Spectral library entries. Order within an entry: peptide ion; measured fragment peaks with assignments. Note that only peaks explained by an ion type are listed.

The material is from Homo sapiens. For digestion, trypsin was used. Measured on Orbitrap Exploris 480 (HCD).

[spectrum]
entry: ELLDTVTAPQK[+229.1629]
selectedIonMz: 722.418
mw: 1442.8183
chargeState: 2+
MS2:
201.124 | 6 int(TV)
215.139 | 21 a2
217.082 | 7 int(DT)
225.123 | 4 b2-H2O
229.118 | 7 int(LD)
230.170 | 65 tag ion
243.134 | 17 b2
312.155 | 11 int(LDT-H2O)
330.166 | 6 int(LDT)
342.203 | 4 int(LLD)
376.276 | 37 y1
504.335 | 6 y2
554.282 | 6 b5-H2O
601.387 | 100 y3
672.424 | 23 y4
773.473 | 34 y5
872.542 | 8 y6
973.585 | 4 y7
1088.617 | 4 y8
Estimated probability: 99%